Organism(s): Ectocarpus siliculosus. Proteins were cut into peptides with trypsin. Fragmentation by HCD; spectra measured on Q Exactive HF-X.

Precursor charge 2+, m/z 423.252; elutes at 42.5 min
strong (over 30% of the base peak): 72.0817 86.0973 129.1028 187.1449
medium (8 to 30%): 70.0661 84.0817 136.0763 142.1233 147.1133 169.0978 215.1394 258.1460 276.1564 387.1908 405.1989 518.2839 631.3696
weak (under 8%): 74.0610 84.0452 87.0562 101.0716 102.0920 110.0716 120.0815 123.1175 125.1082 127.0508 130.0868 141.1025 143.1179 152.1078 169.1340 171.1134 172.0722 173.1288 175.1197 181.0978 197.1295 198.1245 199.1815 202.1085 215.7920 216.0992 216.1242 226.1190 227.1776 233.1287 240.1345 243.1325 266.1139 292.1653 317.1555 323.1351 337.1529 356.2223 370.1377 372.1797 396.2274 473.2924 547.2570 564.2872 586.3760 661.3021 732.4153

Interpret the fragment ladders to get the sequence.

The precursor at m/z 423.252 with charge 2+ has a neutral mass of 844.489 Da.

The y ladder begins at 19.018 (water plus a proton) and is read from the C-terminus:
y1 147.1133: +128.0955 = K
y2 276.1564: +129.0431 = E
y3 405.1989: +129.0425 = E
y4 518.2839: +113.0850 = L/I
y5 631.3696: +113.0857 = L/I
y6 732.4153: +101.0457 = T
From the final y ion to the full peptide (MH+): 113.08 = L/I

The spectrum matches LTILEEK, whose calculated mass is 844.491 Da. Caveat: nothing in these steps tells L from I.

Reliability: almost certain
Assignments: 86.0973 [immonium L/I]; 129.1028 [y1-H2O]; 187.1449 [a2]; 84.0817 [immonium K-NH3]; 215.1394 [b2]; 518.2839 [y4]; 631.3696 [y5]; 276.1564 [y2]; 387.1908 [y3-H2O]; 147.1133 [y1]; 405.1989 [y3]; 258.1460 [y2-H2O]; 84.0452 [immonium E-H2O]; 732.4153 [y6]; 130.0868 [y1-NH3]; 197.1295 [b2-H2O]; 199.1815 [internal-IL-CO]; 227.1776 [internal-IL]; 243.1325 [internal-LE]; 356.2223 [internal-ILE]; 74.0610 [immonium T]; 372.1797 [internal-LEE]